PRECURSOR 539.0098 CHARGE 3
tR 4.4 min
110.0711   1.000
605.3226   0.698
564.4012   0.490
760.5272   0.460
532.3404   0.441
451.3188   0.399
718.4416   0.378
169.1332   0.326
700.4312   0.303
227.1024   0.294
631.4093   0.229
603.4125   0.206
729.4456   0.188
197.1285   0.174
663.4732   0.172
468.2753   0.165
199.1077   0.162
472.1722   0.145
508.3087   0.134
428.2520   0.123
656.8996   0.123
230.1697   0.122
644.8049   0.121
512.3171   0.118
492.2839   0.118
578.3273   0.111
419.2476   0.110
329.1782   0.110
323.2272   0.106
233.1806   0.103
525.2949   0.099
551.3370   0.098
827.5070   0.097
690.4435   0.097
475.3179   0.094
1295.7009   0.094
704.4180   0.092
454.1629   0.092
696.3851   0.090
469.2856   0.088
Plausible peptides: {"[+304.2071]-GLGVSHPVLK[+304.2071]": "99%"}
Modifications: a TMTpro tag on the N-terminus and a TMTpro tag on K10
Chemical formula: C62[13C]14H129N15[15N]4O18
Intensity explained: 58%
From protein: Cytochrome b-c1 complex subunit 2, mitochondrial (UQCRC2, P22695)
Position in protein: 222-231
Precursor neutral mass: 1614.008 Da
Termini: one end was not made by the enzyme
Residues the ladder does not order: G1-L2
Peak annotations: {"110.0711": "immonium H", "169.1332": "int PV-CO", "197.1285": "int PV", "419.2476": "b6-H2O 2+", "428.2520": "b6 2+", "451.3188": "y1", "475.3179": "b2", "532.3404": "b3", "564.4012": "y2", "603.4125": "a4", "631.4093": "b4", "663.4732": "y3", "690.4435": "a5", "700.4312": "b5-H2O", "718.4416": "b5", "760.5272": "y4"}

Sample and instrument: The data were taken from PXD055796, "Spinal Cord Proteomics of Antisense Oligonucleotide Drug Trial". The sample originates from Homo sapiens. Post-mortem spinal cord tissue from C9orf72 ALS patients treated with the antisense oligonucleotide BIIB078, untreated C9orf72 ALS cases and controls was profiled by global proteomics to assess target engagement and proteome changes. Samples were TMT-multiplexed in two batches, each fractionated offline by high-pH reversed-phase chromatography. Recorded for this sample: run type: fraction series; material: spinal cord tissue; extract: high-pH reversed-phase peptide fraction; fraction: 23. The protease used was trypsin. Instrument: Orbitrap Astral; fragmentation: HCD.